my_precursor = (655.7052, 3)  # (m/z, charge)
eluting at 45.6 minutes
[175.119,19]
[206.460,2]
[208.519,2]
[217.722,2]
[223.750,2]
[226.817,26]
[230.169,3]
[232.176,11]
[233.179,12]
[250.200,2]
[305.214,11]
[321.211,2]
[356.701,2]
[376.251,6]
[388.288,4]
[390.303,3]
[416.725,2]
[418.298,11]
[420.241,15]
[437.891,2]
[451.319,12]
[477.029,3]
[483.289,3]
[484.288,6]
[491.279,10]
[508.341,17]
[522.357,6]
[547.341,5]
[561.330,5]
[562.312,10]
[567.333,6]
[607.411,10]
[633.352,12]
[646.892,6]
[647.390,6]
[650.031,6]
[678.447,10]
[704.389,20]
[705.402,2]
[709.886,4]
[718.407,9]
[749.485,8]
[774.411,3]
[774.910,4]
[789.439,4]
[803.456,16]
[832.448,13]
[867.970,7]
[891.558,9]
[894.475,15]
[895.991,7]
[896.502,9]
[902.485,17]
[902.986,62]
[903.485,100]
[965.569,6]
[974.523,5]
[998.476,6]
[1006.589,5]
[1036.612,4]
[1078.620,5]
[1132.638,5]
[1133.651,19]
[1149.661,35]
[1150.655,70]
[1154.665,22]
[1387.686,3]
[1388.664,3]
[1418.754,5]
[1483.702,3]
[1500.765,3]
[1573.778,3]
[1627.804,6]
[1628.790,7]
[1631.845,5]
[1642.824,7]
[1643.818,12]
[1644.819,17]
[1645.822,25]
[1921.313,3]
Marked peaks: y1 at 175.119, y6 at 965.569, y6^2 at 483.289, y7 at 1036.612, y8 at 1133.651, y8^2 at 567.333, y11 at 1418.754, y11^2 at 709.886, y12^2 at 774.411, b1 at 418.298, b2 at 547.341, b4 at 718.407, b5 at 832.448, b12^2 at 895.991, a1 at 390.303, parent-NH3^3 at 650.031, intact tag at 305.214, y12^2 iso1 at 774.910
Putative IDs:
  (+304.21)-LEGNNPAGSVK(+304.21)DR	90%
Mods: a TMTpro tag on the N-terminus and a TMTpro tag on K11
Elemental formula: C71[13C]14H143N21[15N]4O27
Theoretical neutral mass: 1964.0936 Da
Precursor mass error: +0.1 ppm
Share of listed intensity explained: 16%
Backbone bonds with an ion: 7 of 12
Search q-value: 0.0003
Probable co-eluting peptide: (+304.21)-DAAAAVGK(+304.21), 2+, precursor 655.90. Ions: y1 at 451.319, b2 at 491.279, y2 at 508.341, b3 at 562.312, y3 at 607.411, b4 at 633.352, y4 at 678.447, b5 at 704.389, y5 at 749.485, b6 at 803.456, y7 at 891.558

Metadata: Enzyme: trypsin. Acquisition was done on Orbitrap Fusion Lumos.